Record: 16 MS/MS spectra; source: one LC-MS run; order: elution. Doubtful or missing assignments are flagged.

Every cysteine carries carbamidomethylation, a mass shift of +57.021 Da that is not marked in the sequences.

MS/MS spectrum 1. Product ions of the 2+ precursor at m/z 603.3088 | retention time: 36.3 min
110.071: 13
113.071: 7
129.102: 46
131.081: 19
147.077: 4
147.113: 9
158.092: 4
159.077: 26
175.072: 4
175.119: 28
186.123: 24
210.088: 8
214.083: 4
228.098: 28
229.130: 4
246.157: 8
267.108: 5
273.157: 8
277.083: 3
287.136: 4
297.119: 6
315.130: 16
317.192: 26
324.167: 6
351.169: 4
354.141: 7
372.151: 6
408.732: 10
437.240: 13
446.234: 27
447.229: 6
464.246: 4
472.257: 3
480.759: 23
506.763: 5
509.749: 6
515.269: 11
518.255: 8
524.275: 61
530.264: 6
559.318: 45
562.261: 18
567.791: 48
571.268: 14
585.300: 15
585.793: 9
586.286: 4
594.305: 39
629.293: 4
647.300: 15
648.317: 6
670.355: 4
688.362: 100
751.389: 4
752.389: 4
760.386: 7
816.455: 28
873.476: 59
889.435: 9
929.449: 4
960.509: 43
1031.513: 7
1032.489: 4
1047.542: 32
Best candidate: M[Oxidation]ARGTGGLEAAR
Assignment confidence: 0.25
Close rivals: M[Oxidation]SDIALIEAAR [0.15]; other [0.60]
Another sequence also explains some of the peaks.
Peaks accounted for for the leading candidate:
158.092: y1-17
175.119: y1
229.130: y2-17
246.157: y2
317.192: y3
446.234: y4
559.318: y5
594.305: prec-18^2
629.293: b7-18
647.300: b7
760.386: b8
889.435: b9
1031.513: b11

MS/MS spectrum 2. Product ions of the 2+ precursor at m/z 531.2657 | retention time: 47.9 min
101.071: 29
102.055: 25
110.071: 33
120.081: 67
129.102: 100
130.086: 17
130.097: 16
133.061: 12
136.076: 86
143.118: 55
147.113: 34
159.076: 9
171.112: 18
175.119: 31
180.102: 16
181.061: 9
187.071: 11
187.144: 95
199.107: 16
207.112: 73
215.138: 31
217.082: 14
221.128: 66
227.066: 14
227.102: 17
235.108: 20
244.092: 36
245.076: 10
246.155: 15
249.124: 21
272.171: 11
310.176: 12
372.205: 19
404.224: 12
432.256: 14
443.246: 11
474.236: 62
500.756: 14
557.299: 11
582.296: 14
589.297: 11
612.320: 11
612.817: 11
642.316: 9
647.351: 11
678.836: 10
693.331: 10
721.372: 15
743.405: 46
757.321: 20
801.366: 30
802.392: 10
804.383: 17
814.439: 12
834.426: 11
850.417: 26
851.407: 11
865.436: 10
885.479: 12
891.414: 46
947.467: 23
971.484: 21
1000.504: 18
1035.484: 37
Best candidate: GISSQDLDAR
Assignment confidence: 0.75
Close rivals: other [0.25]
Peaks accounted for:
101.071: imm. Q
143.118: a2
171.112: b2
175.119: y1
246.155: y2
589.297: y5
804.383: y7
891.414: y8

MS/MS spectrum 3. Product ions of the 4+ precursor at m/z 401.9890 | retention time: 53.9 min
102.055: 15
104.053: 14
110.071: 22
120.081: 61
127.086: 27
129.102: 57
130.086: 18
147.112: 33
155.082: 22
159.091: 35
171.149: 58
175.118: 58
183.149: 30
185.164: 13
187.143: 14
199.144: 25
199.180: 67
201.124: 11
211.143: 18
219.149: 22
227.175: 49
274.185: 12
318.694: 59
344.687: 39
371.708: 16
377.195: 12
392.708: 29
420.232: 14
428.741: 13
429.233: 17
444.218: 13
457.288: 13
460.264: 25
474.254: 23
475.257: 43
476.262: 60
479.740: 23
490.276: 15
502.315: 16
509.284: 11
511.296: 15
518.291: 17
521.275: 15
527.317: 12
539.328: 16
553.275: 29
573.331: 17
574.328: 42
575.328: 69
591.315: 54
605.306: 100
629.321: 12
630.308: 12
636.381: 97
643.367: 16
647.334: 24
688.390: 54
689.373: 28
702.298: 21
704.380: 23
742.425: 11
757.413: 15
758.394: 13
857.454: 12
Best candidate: none found

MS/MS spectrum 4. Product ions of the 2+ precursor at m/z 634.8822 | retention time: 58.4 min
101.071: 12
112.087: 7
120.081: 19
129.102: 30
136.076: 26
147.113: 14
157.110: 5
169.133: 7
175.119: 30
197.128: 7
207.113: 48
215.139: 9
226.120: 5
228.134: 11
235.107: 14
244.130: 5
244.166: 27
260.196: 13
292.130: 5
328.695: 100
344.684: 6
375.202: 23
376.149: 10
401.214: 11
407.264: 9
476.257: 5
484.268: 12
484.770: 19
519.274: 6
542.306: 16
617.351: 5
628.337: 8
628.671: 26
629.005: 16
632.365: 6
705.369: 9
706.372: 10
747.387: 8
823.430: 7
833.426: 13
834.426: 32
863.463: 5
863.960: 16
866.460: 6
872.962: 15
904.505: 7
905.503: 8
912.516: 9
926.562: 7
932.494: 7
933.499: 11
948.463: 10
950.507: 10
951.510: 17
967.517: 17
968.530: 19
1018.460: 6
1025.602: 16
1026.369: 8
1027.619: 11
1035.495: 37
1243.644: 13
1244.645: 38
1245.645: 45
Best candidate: KIGNSEGIIIPK
Assignment confidence: 0.50
Close rivals: other [0.50]
Peaks accounted for:
129.102: y1-18
147.113: y1
244.166: y2
912.516: b9
1025.602: b10
Another precursor seems to contribute: RVGGATYQVPVDVRPER, charge 3, m/z 633.68; its peaks: y1 175.119, y3 401.214, b6 542.306, b7 705.369, b8 833.426, b9 932.494, b12 1243.644

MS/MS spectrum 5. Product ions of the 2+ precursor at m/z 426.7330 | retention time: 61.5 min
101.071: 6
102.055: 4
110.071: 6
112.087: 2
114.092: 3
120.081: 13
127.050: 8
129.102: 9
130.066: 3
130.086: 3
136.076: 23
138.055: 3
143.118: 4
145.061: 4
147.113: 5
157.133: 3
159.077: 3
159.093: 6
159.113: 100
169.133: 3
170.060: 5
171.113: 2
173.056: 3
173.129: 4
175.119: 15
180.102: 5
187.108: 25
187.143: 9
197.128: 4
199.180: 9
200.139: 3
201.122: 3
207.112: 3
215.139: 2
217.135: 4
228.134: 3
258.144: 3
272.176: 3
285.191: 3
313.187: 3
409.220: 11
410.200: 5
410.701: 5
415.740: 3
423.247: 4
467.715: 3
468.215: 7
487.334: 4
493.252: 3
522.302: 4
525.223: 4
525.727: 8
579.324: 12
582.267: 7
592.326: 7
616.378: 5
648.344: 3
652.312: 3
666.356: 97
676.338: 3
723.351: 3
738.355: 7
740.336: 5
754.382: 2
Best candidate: SVSGLFSR
Assignment confidence: 0.80
Close rivals: other [0.20]
Peaks accounted for:
112.087: imm. R-17
120.081: imm. F
127.050: SG-18 internal
143.118: GL-28 internal
145.061: SG internal
159.113: a2
171.113: GL internal
175.119: y1
187.108: b2
258.144: SGL internal
409.220: y3
522.302: y4
579.324: y5
648.344: y6-18
666.356: y6

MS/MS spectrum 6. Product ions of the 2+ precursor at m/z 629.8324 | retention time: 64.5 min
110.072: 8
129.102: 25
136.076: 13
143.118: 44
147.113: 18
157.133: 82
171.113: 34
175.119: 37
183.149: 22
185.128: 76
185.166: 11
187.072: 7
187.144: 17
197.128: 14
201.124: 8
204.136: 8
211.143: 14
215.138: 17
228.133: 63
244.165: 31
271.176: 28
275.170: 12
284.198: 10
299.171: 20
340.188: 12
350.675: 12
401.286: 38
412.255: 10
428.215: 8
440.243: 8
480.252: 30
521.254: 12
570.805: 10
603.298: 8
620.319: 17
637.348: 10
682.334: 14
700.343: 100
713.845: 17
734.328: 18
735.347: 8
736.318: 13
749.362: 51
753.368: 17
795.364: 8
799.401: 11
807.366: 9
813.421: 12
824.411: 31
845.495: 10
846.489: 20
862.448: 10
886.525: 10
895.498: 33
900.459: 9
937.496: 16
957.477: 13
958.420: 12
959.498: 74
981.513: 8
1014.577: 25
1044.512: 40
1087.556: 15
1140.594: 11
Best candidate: LTSGSLPPMAER
Assignment confidence: 0.90
Peaks accounted for:
175.119: y1
187.144: a2
197.128: b2-18
215.138: b2
350.675: y6^2
428.215: b5-18
682.334: y6-18
700.343: y6
813.421: y7
900.459: y8
957.477: y9
1044.512: y10
Another precursor seems to contribute: AVGAPIEVAGM[Oxidation]AR, charge 2, m/z 629.33; its peaks: b2 171.113, b3 228.133, b4 299.171, y6 620.319, y7 749.362, y8 862.448, y9 959.498, y11 1087.556

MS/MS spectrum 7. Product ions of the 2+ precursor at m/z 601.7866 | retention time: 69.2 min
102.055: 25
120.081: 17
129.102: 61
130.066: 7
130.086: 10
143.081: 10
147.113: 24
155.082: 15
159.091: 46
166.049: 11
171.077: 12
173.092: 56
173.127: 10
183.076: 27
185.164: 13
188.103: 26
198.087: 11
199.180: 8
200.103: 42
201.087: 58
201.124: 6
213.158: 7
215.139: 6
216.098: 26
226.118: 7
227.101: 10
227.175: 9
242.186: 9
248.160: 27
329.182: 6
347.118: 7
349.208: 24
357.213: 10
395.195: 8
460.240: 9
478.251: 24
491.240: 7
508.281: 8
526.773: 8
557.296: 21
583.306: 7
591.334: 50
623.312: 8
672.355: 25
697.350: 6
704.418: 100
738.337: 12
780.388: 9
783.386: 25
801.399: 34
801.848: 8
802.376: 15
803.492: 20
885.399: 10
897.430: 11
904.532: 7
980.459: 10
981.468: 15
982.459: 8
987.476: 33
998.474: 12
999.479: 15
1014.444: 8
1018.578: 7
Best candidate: NTWEAPELDK
Assignment confidence: 0.85
Close rivals: other [0.15]
Peaks accounted for:
102.055: imm. E
129.102: y1-18
130.086: y1-17
147.113: y1
159.091: imm. W
188.103: a2
198.087: b2-18
216.098: b2
357.213: y3-18
583.306: y5-18
672.355: y6
783.386: y7-18
801.399: y7
987.476: y8
Another precursor seems to contribute: AEIKDPENTVILETTK, charge 3, m/z 600.99; its peaks: b2 201.087, y2 248.160, y3 349.208, y4 478.251, b5 557.296, y5 591.334, y6 704.418, y7 803.492, b8 897.430, y8 904.532, b9 998.474, y9 1018.578

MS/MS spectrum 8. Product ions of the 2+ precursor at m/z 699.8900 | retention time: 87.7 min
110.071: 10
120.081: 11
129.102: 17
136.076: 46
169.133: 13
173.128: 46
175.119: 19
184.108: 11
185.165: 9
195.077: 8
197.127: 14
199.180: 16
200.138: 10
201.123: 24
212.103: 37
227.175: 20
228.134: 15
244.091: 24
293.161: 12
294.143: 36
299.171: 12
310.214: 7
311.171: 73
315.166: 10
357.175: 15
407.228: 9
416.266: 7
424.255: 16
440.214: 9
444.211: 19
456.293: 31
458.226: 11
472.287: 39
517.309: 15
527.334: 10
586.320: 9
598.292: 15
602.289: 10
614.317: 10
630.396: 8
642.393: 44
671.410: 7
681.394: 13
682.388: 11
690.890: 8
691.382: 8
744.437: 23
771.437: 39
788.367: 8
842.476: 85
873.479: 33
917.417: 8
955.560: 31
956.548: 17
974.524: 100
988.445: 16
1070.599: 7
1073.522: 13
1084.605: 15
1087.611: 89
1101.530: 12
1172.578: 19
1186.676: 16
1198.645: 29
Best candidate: NPVLTENLTGLAR via the M+1 peak
Assignment confidence: 0.90
Peaks accounted for:
175.119: y1
184.108: a2
195.077: b2-17
212.103: b2
293.161: b3-18
294.143: b3-17
310.214: PVL internal
311.171: b3
357.175: ENL internal
407.228: b4-17
416.266: y4
424.255: b4
458.226: LTEN internal
517.309: y5
630.396: y6
744.437: y7
873.479: y8
974.524: y9
1087.611: y10
1186.676: y11

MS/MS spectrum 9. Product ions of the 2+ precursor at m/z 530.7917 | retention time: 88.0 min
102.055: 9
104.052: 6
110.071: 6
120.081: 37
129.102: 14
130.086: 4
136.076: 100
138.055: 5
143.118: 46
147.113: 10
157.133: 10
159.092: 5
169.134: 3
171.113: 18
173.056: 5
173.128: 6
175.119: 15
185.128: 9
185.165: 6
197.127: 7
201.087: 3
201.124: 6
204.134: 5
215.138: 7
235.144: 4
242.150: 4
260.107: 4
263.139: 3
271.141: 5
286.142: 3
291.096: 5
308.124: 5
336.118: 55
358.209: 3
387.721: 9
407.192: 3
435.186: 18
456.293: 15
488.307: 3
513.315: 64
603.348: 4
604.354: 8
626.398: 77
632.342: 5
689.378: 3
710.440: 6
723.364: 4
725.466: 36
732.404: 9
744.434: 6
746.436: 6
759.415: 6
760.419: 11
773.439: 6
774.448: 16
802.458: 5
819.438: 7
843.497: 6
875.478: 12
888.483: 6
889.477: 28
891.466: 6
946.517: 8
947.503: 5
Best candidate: IAGEMLDLAK
Assignment confidence: 0.40
Close rivals: other [0.60]
Peaks accounted for:
102.055: imm. E
104.052: imm. M
129.102: y1-18
130.086: y1-17
147.113: y1
157.133: a2
185.128: b2
201.124: y2-17
242.150: b3

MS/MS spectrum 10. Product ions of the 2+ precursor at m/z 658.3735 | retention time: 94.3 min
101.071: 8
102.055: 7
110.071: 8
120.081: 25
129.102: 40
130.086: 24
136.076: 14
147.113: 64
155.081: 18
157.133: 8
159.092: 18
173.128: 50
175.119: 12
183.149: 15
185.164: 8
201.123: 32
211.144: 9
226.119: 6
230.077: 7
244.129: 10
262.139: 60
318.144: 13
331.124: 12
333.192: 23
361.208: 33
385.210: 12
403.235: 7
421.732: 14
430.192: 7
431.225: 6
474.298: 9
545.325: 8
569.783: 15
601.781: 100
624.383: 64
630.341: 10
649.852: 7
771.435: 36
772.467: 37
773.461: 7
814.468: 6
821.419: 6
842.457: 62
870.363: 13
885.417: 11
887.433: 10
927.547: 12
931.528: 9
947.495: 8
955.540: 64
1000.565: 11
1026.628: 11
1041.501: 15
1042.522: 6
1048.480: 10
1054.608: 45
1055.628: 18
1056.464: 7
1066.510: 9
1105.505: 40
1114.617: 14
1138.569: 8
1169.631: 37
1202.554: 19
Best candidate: RLDCLLAIVDK
Assignment confidence: 0.90
Peaks accounted for:
129.102: y1-18
130.086: y1-17
147.113: y1
244.129: y2-18
262.139: y2
361.208: y3
421.732: b7^2
474.298: y4
545.325: y5
842.457: b7
927.547: a8
931.528: y8
955.540: b8
1054.608: b9
1169.631: b10
Another precursor seems to contribute: IPGYIM[Oxidation]YEWK, charge 2, m/z 658.32; its peaks: b2 211.144, y2 333.192, y6 885.417, y7 1048.480, y8 1105.505, y9 1202.554

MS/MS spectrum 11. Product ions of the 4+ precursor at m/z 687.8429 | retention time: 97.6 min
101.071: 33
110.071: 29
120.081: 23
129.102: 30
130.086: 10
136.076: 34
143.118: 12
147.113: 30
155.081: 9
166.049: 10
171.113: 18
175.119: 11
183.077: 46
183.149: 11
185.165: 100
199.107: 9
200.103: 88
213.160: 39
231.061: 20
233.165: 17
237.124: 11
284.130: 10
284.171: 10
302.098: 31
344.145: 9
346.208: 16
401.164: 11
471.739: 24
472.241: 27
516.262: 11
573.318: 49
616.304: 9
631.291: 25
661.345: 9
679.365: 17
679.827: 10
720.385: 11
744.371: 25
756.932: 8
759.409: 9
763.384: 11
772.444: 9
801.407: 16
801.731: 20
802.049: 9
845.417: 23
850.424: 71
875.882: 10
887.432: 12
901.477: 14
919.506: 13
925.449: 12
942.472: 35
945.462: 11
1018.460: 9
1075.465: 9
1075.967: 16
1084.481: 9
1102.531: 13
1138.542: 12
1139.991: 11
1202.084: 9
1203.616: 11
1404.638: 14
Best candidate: AQFDEALREAELDDVRQTISDAQK
Assignment confidence: 0.60
Close rivals: AQFDEALREAELDDVRQTLSDAQK [0.30]
The I/L forms fit the peaks equally well.
Peaks accounted for for the leading candidate:
101.071: imm. Q
120.081: imm. F
129.102: y1-18
130.086: y1-17
147.113: y1
183.077: b2-17
200.103: b2
344.145: LDD internal
346.208: y3
573.318: y10^2
661.345: y6
679.827: y12-17^2
763.384: b20^3
801.407: y21^3
801.731: b21^3
850.424: y22^3
1202.084: b21^2
Another precursor seems to contribute: VLDDAVGIDHGFM[Oxidation]TTIHSYTGDQPTLDTMHK, charge 5, m/z 687.12; its peaks: b2 213.160, y2 284.171, y4 516.262, y5 631.291, y6 744.371, y7 845.417, y8 942.472

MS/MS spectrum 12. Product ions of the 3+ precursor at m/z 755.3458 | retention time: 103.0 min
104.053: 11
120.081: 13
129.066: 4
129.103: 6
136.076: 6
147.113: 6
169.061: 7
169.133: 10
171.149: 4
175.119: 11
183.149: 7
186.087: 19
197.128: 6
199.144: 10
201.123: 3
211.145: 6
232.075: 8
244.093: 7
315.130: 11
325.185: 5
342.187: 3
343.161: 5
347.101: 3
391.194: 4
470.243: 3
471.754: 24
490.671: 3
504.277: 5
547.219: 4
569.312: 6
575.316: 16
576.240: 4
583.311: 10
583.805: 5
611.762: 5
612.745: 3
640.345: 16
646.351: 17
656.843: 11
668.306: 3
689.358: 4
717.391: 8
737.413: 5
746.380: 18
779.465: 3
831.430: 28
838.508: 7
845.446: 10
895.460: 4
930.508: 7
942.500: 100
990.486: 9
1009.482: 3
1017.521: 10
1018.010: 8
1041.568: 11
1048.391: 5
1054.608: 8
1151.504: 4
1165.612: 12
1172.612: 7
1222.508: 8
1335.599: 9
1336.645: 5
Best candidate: unknown

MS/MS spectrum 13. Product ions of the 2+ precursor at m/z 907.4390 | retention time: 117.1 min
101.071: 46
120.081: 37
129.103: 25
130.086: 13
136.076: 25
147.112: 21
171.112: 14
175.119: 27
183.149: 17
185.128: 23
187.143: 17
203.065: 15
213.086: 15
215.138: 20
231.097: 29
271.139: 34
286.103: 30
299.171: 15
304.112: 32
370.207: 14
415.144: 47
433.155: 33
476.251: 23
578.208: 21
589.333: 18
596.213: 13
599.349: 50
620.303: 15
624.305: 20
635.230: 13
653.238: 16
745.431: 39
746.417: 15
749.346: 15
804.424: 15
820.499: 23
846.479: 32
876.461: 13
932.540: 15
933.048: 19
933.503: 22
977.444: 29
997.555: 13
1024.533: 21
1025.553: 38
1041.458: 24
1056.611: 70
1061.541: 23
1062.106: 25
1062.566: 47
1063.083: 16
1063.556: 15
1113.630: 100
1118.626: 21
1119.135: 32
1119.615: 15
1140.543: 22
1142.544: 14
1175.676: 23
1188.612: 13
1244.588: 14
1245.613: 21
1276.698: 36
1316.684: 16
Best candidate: no reliable match

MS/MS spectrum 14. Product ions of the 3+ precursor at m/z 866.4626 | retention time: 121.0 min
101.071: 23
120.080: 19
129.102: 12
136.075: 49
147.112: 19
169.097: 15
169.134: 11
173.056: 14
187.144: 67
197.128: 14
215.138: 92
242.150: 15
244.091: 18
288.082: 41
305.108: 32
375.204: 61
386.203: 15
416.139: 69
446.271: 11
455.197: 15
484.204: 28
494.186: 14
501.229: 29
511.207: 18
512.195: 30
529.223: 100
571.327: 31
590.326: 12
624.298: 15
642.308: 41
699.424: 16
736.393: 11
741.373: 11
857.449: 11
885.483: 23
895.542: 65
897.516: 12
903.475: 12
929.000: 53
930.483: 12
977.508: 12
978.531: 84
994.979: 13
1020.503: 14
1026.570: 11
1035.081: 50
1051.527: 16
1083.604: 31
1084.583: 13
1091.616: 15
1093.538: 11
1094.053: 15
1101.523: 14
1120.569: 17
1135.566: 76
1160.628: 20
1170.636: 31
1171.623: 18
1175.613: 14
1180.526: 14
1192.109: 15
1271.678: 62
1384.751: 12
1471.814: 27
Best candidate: DGDQLIVSGLQSITSGMPVKPVPMK
Assignment confidence: 0.99
Peaks accounted for:
101.071: imm. Q
129.102: y1-18
147.112: y1
169.134: PV-28 internal
173.056: b2
187.144: IT-28 internal
197.128: PV internal
215.138: IT internal
242.150: QL internal
244.091: DQ internal
288.082: b3
375.204: y3
386.203: SGLQ internal
416.139: b4
501.229: a5
511.207: b5-18
512.195: b5-17
529.223: b5
571.327: y5
624.298: b6-18
642.308: b6
699.424: y6
736.393: y14^2
741.373: b7
885.483: y17^2
895.542: y8
929.000: y18^2
978.531: y19^2
1026.570: y9
1035.081: y20^2
1083.604: y10
1091.616: y21^2
1160.628: b23^2
1170.636: y11
1271.678: y12
1384.751: y13
1471.814: y14

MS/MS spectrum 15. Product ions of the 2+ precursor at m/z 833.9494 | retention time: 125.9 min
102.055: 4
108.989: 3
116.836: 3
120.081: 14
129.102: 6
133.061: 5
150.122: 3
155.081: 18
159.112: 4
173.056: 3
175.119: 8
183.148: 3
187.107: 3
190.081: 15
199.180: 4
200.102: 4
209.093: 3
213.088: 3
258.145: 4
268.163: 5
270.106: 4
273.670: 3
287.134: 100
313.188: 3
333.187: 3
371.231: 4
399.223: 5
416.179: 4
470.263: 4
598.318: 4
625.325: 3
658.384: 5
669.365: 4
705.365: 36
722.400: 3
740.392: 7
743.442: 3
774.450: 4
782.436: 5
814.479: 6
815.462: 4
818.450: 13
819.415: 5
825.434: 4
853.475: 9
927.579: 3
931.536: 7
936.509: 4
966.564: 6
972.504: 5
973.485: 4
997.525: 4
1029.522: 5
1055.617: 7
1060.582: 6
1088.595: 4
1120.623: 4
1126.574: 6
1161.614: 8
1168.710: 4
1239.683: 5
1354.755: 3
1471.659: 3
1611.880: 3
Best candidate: IADVIAQAALTAIEPGN
Assignment confidence: 0.90
Peaks accounted for:
102.055: imm. E
133.061: y1
173.056: y2-17
190.081: y2
270.106: y3-17
287.134: y3
313.188: IAQ internal
371.231: a4
399.223: b4
416.179: y4
782.436: b8
825.434: prec-17^2
853.475: b9
966.564: b10
1120.623: b12-18

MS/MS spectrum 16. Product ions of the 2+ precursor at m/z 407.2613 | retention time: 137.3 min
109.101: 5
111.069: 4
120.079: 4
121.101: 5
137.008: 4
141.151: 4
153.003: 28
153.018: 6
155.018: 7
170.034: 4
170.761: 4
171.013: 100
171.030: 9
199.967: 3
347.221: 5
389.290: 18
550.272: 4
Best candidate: no reliable match

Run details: Proteolysis was carried out with trypsin. Acquisition: HCD on Orbitrap Exploris 480.